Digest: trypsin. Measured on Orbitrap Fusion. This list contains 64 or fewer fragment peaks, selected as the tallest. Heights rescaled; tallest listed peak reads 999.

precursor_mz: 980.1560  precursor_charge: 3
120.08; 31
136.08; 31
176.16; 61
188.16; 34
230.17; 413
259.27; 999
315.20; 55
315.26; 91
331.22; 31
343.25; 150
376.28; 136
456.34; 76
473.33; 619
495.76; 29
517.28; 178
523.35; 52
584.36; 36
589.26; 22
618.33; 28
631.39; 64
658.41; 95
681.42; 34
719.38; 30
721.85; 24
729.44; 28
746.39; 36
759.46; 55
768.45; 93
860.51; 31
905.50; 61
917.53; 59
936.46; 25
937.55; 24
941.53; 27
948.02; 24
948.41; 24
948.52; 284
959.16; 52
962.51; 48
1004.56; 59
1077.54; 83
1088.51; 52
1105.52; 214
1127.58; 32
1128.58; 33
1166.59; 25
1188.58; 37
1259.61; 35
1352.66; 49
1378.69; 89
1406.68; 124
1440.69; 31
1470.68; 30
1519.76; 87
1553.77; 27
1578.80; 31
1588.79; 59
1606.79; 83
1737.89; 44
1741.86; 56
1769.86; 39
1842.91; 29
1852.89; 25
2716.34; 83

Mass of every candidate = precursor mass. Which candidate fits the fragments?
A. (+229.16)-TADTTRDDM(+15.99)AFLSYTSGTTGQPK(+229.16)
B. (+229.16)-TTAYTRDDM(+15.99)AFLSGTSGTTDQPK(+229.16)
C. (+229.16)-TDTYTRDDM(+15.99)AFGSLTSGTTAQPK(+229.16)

Best fit: A
Matches among the b and y ions: 13 for A, 3 for B and 3 for C.

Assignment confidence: 0.99
Fragment matches: immonium F 120.08; immonium Y 136.08; intact tag 230.17; b1 331.22; y1 376.28; y2 473.33; b7(2+) 495.76; b3 517.28; y3-NH3 584.36; b4 618.33; y4 658.41; b5 719.38; y5 759.46; y6 860.51; y7 917.53; y8 1004.56; b8-NH3 1088.51; b9-CH4SO 1188.58; b10-CH4SO 1259.61; b11-CH4SO 1406.68; b11 1470.68; b12-CH4SO 1519.76; b13-CH4SO 1606.79; b14-CH4SO 1769.86